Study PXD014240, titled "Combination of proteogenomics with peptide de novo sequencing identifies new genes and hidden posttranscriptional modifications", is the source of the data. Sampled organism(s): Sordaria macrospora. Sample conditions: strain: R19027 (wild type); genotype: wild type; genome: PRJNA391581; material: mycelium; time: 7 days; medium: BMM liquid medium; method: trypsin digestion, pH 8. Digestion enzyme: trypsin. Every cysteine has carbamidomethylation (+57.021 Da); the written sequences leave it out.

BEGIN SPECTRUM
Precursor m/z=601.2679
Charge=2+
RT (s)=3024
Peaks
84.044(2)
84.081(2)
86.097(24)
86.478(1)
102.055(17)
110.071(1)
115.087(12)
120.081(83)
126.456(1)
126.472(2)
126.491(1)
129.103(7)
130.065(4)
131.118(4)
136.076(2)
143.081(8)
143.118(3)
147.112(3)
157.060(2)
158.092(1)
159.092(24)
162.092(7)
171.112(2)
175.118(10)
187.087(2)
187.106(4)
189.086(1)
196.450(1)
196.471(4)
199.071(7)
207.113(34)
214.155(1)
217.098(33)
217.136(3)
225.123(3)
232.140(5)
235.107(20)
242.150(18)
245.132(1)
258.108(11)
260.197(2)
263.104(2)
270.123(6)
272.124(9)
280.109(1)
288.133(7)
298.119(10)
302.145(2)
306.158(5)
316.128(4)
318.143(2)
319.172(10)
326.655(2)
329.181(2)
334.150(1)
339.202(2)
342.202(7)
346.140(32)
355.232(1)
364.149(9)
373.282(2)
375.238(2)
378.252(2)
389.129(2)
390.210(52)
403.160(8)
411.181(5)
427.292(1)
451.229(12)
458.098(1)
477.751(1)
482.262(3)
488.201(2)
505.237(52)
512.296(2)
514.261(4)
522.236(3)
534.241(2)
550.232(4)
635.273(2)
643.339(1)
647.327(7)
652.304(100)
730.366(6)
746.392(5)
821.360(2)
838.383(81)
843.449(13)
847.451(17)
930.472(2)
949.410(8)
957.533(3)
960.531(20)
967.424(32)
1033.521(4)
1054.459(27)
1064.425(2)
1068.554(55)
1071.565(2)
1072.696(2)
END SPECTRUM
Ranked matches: {"FSEWFDASGR": "99%"}
PTMs: none
Elemental formula: C55H72N14O17
Monoisotopic mass: 1200.5200 Da
Share of listed intensity explained: 66%
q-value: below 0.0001
Source protein: Signal peptidase complex subunit 2 (SMACR_00241, A0A8S9A1E2)
Position in protein: 151-160
Observed mass: 1200.521 Da
Order not shown by the fragments: none
Fragment matches: 652.304: y6, 120.081: imm F, 838.383: y7, 505.237: y5, 390.210: y4, 207.113: a2, 217.098: b2-H2O, 967.424: y8, 346.140: b3-H2O, 1054.459: y9, 159.092: imm W, 235.107: b2, 102.055: imm E, 319.172: y3, 175.118: y1, 298.119: int(EW-H2O), 364.149: b3, 403.160: int(SEW), 949.410: y8-H2O, 288.133: int(EW-CO), 411.181: y7-NH3²⁺, 232.140: y2, 316.128: int(EW), 550.232: b4, 522.236: a4, 635.273: y6-NH3, 821.360: y7-NH3, 84.044: imm E-H2O, 326.655: y6²⁺, 302.145: y3-NH3, 318.143: y6-NH3²⁺, 263.104: int(FD), 158.092: y1-NH3